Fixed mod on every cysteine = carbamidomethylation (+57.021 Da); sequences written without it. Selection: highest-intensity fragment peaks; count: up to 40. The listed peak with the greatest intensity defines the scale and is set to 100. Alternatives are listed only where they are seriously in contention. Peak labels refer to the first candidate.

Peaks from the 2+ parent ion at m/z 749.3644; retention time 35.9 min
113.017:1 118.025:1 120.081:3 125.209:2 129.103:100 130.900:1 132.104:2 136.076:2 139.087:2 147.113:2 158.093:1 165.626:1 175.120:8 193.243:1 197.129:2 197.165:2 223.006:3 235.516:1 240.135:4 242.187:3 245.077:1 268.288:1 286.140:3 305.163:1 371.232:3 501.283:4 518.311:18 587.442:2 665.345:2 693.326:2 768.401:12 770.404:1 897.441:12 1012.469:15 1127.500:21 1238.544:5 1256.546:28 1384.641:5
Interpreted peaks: 175.120 -> y1 +R, 518.311 -> y4 +PVF, 768.401 -> y6 +SY, 897.441 -> y7 +E, 1012.469 -> y8 +D, 1127.500 -> y9 +D, 1256.546 -> y10 +E, 1384.641 -> y11 +K, 242.187 -> b2 +IK, 371.232 -> b3 +E, 158.093 -> y1-NH3, 305.163 -> y2-NH3, 501.283 -> y4-NH3, 1238.544 -> y10-H2O, 197.129 -> int PV, 245.077 -> int ED, 120.081 -> imm F, 136.076 -> imm Y
Candidates:
1. IKEDDESYPVFR (99%)
Mods: none
Theoretical neutral mass: 1496.7147 Da
Precursor mass error: -0.3 ppm
Bond coverage: 8 of 11
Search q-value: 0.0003
Order not shown by the fragments: S7-Y8, P9-F11

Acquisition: Sample details: organism: Treponema pedis; material: cell pellet. The proteins underwent trypsin digestion. Instrument = Q Exactive.